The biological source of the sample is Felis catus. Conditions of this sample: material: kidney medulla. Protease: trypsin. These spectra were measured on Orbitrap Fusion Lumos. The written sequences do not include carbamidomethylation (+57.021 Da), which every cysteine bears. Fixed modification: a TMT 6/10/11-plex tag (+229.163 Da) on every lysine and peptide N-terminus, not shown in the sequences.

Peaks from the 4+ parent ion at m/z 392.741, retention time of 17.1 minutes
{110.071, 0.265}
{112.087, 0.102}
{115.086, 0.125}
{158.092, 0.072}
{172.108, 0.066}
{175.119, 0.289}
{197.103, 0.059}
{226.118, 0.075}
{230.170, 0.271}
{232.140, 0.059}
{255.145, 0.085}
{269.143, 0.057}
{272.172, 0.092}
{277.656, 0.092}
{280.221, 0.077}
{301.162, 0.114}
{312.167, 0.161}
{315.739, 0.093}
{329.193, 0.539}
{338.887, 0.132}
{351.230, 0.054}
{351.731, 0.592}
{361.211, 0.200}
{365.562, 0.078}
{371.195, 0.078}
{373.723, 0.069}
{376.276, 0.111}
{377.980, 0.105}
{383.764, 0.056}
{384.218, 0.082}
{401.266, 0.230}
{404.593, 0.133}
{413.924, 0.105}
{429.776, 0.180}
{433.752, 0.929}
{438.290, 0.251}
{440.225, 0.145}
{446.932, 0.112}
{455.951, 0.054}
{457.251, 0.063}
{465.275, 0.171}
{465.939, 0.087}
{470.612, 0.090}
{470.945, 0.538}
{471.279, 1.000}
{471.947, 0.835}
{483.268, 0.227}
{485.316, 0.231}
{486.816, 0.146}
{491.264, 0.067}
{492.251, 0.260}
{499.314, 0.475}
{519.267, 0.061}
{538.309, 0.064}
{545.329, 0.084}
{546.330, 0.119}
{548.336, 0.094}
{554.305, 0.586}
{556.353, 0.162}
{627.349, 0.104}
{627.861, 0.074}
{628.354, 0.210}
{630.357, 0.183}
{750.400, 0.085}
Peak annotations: 175.119 [y1]; 232.140 [y2]; 329.193 [y3]; 457.251 [y4]; 554.305 [y5]; 277.656 [y5++]; 384.218 [y7++]; 433.752 [y8++]; 491.264 [y9++]; 351.731 [b2++]; 401.266 [b3++]; 429.776 [b4++]; 338.887 [b5+++]; 556.353 [b6++]; 413.924 [b7+++]; 158.092 [y1-NH3]; 312.167 [y3-NH3]; 440.225 [y4-NH3]; 269.143 [y5-NH3++]; 750.400 [y7-NH3]; 499.314 [b5-NH3++]; 226.118 [int(PQ)]; 112.087 [Imm-R-NH3]; 230.170 [intact tag]
Rank 1: KDVGRPQPGR (99%)
PTMs: only the fixed ones
Formula: C62[13C]8H120N20[15N]2O18
Matched intensity: 45%
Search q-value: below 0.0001
From protein: Transgelin (TAGLN2, A0ABI7XMM5)
Protein positions: 108-117
Observed mass: 1566.935 Da
Stretches of unproven order: none